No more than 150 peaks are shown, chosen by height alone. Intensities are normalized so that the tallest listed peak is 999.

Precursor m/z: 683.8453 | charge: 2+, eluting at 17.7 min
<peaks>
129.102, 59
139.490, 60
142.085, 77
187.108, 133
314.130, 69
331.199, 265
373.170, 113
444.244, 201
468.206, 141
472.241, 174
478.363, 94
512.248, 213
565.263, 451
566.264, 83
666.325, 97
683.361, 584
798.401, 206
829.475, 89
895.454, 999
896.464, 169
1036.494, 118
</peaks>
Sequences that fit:
1. K[+58.0055]ADVPPPSADPSK [weak, 40%]
Precursor neutral mass: 1365.676 Da
Assigned peaks:
- y9, 895.454
- internal-PPPSAD, 565.263
- y3, 331.199
- y8, 798.401
- a4, 444.244
- b4, 472.241
- y9 13C, 896.464
- internal-PPSAD, 468.206
- b10, 1036.494
- b3, 373.170
- internal-PPPSAD 13C, 566.264
- y1-H2O, 129.102

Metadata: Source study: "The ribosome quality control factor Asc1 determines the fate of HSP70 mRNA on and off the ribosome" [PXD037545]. Species: Saccharomyces cerevisiae. Conditions of this sample: strain: BY4741; material: cell lysate; genotype: Asc1-3xFLAG tagged; treatment: heat shock 42°C; time: 1 h; medium: YPD; extract: anti-FLAG immunoprecipitation. The proteins had been digested by trypsin. Instrument: Orbitrap Fusion.